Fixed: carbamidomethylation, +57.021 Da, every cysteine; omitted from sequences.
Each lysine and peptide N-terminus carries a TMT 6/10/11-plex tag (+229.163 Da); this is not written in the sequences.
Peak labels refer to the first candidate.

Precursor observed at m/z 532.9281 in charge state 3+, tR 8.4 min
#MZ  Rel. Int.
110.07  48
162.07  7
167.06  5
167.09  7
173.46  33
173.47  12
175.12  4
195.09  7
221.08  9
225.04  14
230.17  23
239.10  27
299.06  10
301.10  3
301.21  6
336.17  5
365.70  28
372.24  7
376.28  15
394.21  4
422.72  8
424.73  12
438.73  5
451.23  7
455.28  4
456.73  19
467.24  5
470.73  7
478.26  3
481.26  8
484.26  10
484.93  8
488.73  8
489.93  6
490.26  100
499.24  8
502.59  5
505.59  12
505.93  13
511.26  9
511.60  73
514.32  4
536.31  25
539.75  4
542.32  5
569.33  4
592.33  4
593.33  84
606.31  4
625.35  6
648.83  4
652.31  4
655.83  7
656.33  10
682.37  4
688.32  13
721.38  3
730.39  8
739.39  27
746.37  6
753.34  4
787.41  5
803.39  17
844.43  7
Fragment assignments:
* 376.28 = y_1
* 536.31 = y_2
* 593.33 = y_3
* 730.39 = y_4
* 365.70 = y_4 2+
* 787.41 = y_5
* 394.21 = y_5 2+
* 844.43 = y_6
* 422.72 = y_6 2+
* 539.75 = y_8 2+
* 301.21 = b_1
* 372.24 = b_2
* 606.31 = b_4
* 455.28 = b_3-CH4SO
* 542.32 = b_4-CH4SO
* 746.37 = b_6-CH4SO
* 803.39 = b_7-CH4SO
* 511.60 = prec-CH4SO 3+
* 110.07 = imm H
* 230.17 = intact tag
Suggested sequence: AAM[Oxidation]SM[Oxidation]GGHGCK
Estimated confidence: 0.99
Monoisotopic mass: 1595.7624 Da | Share of listed intensity explained: 44% | Bond coverage: 10 of 10 | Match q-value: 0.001 | Source protein: Copper transport protein (CTHT_0071990, G0SFS9) | Location: 17-27 | Organism: Chaetomium thermophilum | Precursor neutral mass: 1595.762 Da

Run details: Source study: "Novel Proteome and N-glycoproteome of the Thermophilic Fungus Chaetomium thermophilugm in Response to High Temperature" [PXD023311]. The sample originates from Thermochaetoides thermophila. Recorded for this sample: strain: CGMCC 3.17990; material: mycelium; medium: CCM medium; time: 3 days growth; temperature: 30, 50 and 55 °C mixed in one TMT set; fraction: 3. Digestion protease: trypsin. Acquired on Q Exactive Plus with HCD.